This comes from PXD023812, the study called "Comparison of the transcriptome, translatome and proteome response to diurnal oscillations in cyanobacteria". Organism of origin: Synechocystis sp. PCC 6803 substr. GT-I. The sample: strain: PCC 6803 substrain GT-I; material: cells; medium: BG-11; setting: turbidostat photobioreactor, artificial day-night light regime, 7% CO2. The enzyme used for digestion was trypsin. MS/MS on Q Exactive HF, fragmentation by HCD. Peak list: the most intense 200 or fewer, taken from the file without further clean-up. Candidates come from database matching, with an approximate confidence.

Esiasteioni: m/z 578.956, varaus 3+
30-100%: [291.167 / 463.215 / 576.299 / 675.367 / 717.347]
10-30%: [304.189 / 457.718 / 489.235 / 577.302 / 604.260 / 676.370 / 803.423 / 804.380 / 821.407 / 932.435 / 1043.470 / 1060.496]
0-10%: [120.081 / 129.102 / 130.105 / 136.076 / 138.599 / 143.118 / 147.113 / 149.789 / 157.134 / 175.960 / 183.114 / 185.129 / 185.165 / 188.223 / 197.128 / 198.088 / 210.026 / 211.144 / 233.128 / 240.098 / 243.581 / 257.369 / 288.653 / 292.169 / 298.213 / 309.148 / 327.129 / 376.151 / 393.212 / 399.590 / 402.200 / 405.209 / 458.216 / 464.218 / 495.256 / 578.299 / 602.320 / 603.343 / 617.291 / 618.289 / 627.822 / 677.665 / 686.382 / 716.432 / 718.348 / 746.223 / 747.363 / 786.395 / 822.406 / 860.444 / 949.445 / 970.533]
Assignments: 147.11 is y1 +K | 291.17 is y3 +GS | 463.22 is y5 +GD | 576.30 is y6 +L | 288.65 is y6++ | 675.37 is y7 +V | 803.42 is y8 +Q | 211.14 is b2 +IP | 489.24 is b4 +YD | 602.32 is b5 +L | 717.35 is b6 +D | 804.38 is b7 +S | 932.44 is b8 +Q | 1060.50 is b9 +Q | 129.10 is y1-H2O | 786.40 is y8-NH3 | 393.21 is y8-H2O++ | 1043.47 is b9-NH3 | 376.15 is int PYD | 604.26 is int PYDLD | 136.08 is imm(Y) | 292.17 is y3 isotope | 464.22 is y5 isotope | 577.30 is y6 isotope | 578.30 is y6 2nd isotope | 676.37 is y7 isotope | 718.35 is b6 isotope
Proposed sequence: IPYDLDSQQVLGDGSK - 0.99
Elemental formula: C75H119N19O28
Intensity explained: 69%
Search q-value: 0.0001
Protein: Cytochrome f (petA, P26287)
Order not fixed by the main ion series: I1-P2, Y3-D4, G12-D13, G14-S15